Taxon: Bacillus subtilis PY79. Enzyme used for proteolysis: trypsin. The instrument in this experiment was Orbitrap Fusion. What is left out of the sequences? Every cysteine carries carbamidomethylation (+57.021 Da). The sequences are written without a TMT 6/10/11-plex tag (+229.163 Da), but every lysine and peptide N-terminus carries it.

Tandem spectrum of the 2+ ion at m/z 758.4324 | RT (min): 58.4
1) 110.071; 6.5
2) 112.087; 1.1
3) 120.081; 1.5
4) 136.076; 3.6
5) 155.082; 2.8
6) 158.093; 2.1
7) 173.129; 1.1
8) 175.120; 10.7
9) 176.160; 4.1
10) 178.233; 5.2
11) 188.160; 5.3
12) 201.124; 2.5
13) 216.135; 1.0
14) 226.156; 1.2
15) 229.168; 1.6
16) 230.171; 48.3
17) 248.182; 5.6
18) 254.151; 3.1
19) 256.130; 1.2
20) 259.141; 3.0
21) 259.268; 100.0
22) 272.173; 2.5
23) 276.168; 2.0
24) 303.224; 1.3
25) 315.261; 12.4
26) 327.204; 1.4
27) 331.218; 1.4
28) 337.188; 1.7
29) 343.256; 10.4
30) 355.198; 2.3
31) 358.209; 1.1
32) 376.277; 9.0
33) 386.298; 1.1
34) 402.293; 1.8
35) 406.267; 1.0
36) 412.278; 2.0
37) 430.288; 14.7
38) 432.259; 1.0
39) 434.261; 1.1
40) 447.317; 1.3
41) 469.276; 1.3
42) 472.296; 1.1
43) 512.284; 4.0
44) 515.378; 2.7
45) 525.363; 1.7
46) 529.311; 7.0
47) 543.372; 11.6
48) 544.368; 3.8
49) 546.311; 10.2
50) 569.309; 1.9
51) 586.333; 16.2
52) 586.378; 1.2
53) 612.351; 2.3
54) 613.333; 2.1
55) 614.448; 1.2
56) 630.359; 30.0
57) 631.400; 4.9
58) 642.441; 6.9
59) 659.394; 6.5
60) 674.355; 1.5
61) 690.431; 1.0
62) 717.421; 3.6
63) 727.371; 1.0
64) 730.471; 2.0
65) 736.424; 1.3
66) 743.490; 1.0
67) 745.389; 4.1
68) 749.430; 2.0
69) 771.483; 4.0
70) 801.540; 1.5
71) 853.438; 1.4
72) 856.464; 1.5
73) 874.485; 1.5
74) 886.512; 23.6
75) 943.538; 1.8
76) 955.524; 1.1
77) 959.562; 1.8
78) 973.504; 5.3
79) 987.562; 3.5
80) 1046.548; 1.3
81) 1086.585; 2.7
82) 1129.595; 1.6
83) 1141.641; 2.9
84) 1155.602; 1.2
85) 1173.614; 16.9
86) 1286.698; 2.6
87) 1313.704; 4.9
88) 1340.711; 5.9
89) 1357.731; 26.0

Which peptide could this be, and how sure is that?
ISIVEDTPGVTR
Posterior probability: 99%

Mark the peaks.
175.120 -> y1 | 276.168 -> y2 | 432.259 -> y4 | 529.311 -> y5 | 630.359 -> y6 | 745.389 -> y7 | 973.504 -> y9 | 1086.585 -> y10 | 1173.614 -> y11 | 343.256 -> b1 | 430.288 -> b2 | 543.372 -> b3 | 642.441 -> b4 | 771.483 -> b5 | 886.512 -> b6 | 987.562 -> b7 | 1141.641 -> b9 | 158.093 -> y1-NH3 | 259.141 -> y2-NH3 | 358.209 -> y3-NH3 | 512.284 -> y5-NH3 | 612.351 -> y6-H2O | 613.333 -> y6-NH3 | 727.371 -> y7-H2O | 1155.602 -> y11-H2O | 412.278 -> b2-H2O | 525.363 -> b3-H2O | 315.261 -> a1 | 402.293 -> a2 | 515.378 -> a3 | 614.448 -> a4 | 743.490 -> a5 | 959.562 -> a7 | 749.430 -> precursor-H2O^2 | 254.151 -> int PGV | 256.130 -> int TPG | 355.198 -> int TPGV | 112.087 -> R-NH3 immonium | 230.171 -> tag ion

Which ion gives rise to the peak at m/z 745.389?
Identity of m/z 745.389: y7 - the last 7 residues (DTPGVTR), charge 1+.

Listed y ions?
y1, y2, y4, y5, y6, y7, y9, y10 and y11.

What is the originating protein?
GTPase Der (der, P50743), residues 28 to 39.